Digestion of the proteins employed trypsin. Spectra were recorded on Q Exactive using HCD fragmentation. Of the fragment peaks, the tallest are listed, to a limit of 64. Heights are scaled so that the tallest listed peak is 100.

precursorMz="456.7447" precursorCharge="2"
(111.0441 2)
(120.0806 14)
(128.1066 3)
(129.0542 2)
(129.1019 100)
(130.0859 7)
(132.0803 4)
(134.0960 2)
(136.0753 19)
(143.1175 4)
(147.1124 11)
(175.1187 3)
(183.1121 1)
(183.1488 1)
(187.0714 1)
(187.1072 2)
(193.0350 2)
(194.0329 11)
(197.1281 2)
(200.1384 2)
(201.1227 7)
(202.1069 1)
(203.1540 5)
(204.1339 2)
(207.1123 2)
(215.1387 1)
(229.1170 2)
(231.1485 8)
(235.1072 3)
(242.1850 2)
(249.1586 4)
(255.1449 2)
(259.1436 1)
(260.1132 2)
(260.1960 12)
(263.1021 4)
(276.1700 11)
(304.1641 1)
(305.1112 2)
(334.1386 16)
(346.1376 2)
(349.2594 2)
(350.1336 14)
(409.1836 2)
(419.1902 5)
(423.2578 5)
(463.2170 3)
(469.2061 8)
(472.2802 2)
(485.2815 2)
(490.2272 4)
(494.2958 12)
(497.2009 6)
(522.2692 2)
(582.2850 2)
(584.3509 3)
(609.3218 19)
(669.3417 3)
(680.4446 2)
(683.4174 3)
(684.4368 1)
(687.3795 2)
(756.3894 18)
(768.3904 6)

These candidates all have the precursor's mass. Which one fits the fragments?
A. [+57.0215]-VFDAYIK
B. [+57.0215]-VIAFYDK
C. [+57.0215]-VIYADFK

Answer A: [+57.0215]-VFDAYIK.

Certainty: 0.90
Explained peaks:
mz,ion
120.0806,imm(F)
129.1019,a1
130.0859,y1-NH3
136.0753,imm(Y)
147.1124,y1
187.0714,DA internal
207.1123,AY-CO internal
235.1072,AY internal
242.1850,y2-H2O
260.1960,y2
263.1021,FD internal
276.1700,a2
304.1641,b2
334.1386,FDA internal
350.1336,DAY internal
419.1902,b3
423.2578,y3
463.2170,DAYI internal
490.2272,b4
494.2958,y4
497.2009,FDAY internal
609.3218,y5
756.3894,y6